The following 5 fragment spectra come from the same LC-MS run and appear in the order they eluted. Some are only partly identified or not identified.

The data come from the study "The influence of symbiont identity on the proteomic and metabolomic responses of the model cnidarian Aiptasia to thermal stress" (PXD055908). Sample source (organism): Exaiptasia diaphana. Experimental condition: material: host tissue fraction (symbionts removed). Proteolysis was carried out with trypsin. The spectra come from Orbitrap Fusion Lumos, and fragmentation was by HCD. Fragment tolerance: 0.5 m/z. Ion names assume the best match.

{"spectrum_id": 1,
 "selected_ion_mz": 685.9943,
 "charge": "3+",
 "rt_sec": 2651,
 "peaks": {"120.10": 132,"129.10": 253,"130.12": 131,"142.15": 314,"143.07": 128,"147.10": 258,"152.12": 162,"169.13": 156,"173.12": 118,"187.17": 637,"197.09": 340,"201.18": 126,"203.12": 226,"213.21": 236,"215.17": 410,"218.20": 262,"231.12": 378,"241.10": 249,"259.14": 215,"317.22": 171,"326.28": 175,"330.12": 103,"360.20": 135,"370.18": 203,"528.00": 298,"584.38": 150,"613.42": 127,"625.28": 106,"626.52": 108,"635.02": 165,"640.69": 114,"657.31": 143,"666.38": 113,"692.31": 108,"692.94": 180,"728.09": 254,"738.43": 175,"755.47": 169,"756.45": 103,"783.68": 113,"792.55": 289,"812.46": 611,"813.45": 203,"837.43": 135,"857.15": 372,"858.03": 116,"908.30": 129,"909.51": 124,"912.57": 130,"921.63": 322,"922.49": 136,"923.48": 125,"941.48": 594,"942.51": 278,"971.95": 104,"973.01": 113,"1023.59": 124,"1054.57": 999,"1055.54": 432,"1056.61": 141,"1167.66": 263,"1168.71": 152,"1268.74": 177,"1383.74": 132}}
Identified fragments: 147.10 y1 +K | 218.20 y2 +A | 317.22 y3 +V | 755.47 y6 +H(+57.02)ED | 812.46 y7 +G | 941.48 y8 +E | 1054.57 y9 +L | 528.00 y9^2+ | 1167.66 y10 +I | 1268.74 y11 +T | 635.02 y11^2+ | 1383.74 y12 +D | 692.31 y12^2+ | 728.09 y13^2+ +A | 792.55 y14^2+ +E | 857.15 y15^2+ +E | 921.63 y16^2+ +E | 971.95 y17^2+ +T | 215.17 b2 +LT | 129.10 y1-H2O | 201.18 y2-NH3 | 738.43 y6-NH3 | 912.57 y16-H2O^2+ | 197.09 b2-H2O | 326.28 b3-H2O | 187.17 a2 | 584.38 y10^2+ or b5-H2O | 756.45 y6 M+1 | 813.45 y7 M+1 | 942.51 y8 M+1 | 1055.54 y9 M+1 | 1168.71 y10 M+1
Possible identities: {"LTEEEADTILEGH(+57.02)EDVAK": "low", "LTEEEADTILEGHE(+57.02)DVAK": "very low", "LTEEEADTILEGHED(+57.02)VAK": "very low"}
Too few site-determining ions to place the modification firmly.
Neutral mass: 2054.961 Da

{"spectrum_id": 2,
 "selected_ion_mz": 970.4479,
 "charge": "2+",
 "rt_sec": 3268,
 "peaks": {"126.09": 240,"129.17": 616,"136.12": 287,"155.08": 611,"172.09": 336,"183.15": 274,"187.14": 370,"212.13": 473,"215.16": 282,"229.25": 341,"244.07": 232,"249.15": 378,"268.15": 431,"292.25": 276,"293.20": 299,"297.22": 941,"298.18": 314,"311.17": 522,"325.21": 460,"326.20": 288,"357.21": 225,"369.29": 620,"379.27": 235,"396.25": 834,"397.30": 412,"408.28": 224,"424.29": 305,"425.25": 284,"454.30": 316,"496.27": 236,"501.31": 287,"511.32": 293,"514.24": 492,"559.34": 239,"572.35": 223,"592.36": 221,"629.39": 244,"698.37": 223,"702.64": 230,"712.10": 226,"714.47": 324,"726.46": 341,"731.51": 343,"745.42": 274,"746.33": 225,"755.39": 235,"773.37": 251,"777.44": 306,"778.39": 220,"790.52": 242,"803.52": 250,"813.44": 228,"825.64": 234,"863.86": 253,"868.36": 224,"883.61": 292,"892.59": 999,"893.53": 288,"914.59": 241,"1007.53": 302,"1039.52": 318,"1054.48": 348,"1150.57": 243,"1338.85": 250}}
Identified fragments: 249.15 y2 +DD | 777.44 y6 | 1039.52 y8 +FD | 311.17 b4 | 424.29 b5 +L | 773.37 b8 +GEY | 511.32 y8-H2O^2+ | 1150.57 y9-NH3 | 293.20 b4-H2O | 592.36 b7-H2O | 755.39 b8-H2O | 129.17 a2 | 745.42 a8 | 883.61 y15-H2O^2+ or b9-H2O | 892.59 y7 or y15^2+ | 136.12 immonium Y
Possible identities: {"VGPGLGEYQFDKE(+57.02)TLDD": "moderate", "VGPGLGEYQFDK(+57.02)ETLDD": "very low"}
Too few site-determining ions to place the modification firmly.
Neutral mass: 1938.881 Da

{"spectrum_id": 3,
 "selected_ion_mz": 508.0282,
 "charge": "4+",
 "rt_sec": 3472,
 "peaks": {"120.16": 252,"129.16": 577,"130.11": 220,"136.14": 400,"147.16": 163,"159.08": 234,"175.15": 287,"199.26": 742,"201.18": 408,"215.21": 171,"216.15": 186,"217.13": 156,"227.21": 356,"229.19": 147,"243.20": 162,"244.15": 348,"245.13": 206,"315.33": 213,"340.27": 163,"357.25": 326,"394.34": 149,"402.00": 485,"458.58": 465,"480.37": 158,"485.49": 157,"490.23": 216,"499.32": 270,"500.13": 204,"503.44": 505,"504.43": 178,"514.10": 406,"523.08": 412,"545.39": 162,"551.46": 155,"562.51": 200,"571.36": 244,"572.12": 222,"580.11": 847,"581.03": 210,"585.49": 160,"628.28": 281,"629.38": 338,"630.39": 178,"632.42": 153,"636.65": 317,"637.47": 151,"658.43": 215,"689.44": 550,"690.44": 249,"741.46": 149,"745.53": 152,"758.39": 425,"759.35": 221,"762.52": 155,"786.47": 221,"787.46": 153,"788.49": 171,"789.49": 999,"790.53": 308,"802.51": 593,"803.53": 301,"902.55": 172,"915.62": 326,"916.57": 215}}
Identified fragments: 175.15 y1 +R | 503.44 y4 +SLK | 689.44 y5 +E(+57.02) | 802.51 y6 +L | 402.00 y6^2+ | 915.62 y7 +L | 523.08 y8^2+ +E | 580.11 y9^2+ +N | 636.65 y10^2+ +L | 629.38 b6 | 315.33 b6^2+ | 758.39 b7 or y12^2+ | 504.43 y4 M+1 | 630.39 b6 M+1 | 690.44 y5 M+1 | 803.53 y6 M+1 | 916.57 y7 M+1
Possible identities: {"LKGTNDELNELLE(+57.02)SLKR": "moderate"}
Neutral mass: 2028.084 Da

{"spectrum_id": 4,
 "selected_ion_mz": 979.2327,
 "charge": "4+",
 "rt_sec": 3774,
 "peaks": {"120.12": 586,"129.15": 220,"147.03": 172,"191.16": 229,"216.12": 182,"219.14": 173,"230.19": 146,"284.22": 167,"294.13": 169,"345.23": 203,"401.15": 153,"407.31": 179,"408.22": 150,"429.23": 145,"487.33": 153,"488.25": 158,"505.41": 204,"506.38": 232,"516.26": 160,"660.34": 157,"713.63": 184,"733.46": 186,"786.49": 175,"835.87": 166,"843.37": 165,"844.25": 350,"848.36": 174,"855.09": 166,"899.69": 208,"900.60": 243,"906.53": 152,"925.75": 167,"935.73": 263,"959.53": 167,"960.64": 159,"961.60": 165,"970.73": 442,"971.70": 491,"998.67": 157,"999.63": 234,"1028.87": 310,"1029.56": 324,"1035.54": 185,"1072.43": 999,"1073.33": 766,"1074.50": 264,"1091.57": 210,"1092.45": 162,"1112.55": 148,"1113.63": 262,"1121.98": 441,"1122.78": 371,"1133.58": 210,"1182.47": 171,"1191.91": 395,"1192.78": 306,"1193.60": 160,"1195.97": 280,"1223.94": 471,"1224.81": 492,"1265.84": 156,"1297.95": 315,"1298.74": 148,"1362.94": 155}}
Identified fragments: 147.03 y1 +K | 294.13 y2 +F | 407.31 y3 +L | 506.38 y4 +V | 733.46 y6 +KV | 848.36 y7 +D | 1133.58 y10 +VEG | 970.73 y18^2+ | 1028.87 y19^2+ +D | 1072.43 y20^2+ +S | 1121.98 y21^2+ +V | 1223.94 y23^2+ +GM(+15.99) | 219.14 b2 +AF | 505.41 b5 +TNA | 1091.57 b11 | 129.15 y1-H2O | 191.16 a2 | 488.25 b5-NH3 or y4-H2O | 843.37 b9-H2O or y15^2+ | 120.12 immonium F | 1092.45 b11 M+1
Possible identities: {"AFTNAADGIDDVEFGM(+15.99)VSDAAIASEHKVEGDKVVLFK selected as M+2": "very high"}
Mods: oxidation on M16
Matched intensity: 38%
Protein: Protein disulfide-isomerase (A0A913X8F3)
Protein positions: 167-203
Neutral mass: 3912.902 Da (M+2 peak)

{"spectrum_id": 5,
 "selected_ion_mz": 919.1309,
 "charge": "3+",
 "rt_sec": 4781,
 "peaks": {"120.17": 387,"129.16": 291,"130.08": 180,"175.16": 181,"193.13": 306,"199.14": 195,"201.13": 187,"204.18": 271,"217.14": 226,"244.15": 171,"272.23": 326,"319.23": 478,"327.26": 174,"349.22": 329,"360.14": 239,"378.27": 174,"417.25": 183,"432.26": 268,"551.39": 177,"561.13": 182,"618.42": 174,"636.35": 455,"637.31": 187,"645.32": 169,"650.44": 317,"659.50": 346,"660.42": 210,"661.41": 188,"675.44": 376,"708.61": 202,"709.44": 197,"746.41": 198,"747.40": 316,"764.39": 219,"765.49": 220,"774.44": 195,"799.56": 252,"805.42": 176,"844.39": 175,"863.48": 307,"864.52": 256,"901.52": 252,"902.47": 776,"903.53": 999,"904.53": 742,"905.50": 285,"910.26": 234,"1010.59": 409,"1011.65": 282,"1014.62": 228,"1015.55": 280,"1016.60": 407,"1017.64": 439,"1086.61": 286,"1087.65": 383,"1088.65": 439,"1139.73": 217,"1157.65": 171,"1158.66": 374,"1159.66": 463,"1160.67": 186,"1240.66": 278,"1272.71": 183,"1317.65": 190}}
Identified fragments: 204.18 y2 +GK | 319.23 y3 +D | 432.26 y4 +L | 636.35 y6 +GF | 764.39 y7 +Q | 863.48 y8 +V | 1010.59 y9 +F | 1139.73 y10 +E | 1240.66 y11 +T | 349.22 b2 +(+57.02)-YK | 175.16 b2^2+ | 675.44 b5 +PTQ | 901.52 b7 +PE | 1014.62 b8 +I | 551.39 b9^2+ +S | 1317.65 b11 +SE | 659.50 b11^2+ | 129.16 y1-H2O | 618.42 y6-H2O | 746.41 y7-H2O | 747.40 y7-NH3 | 193.13 a1 | 120.17 immonium F | 637.31 y6 M+1 | 1011.65 y9 M+1
Possible identities: {"(+57.02)-YKPTQPEISSEVVTEFVQGFLDGK": "moderate"}
Neutral mass: 2754.371 Da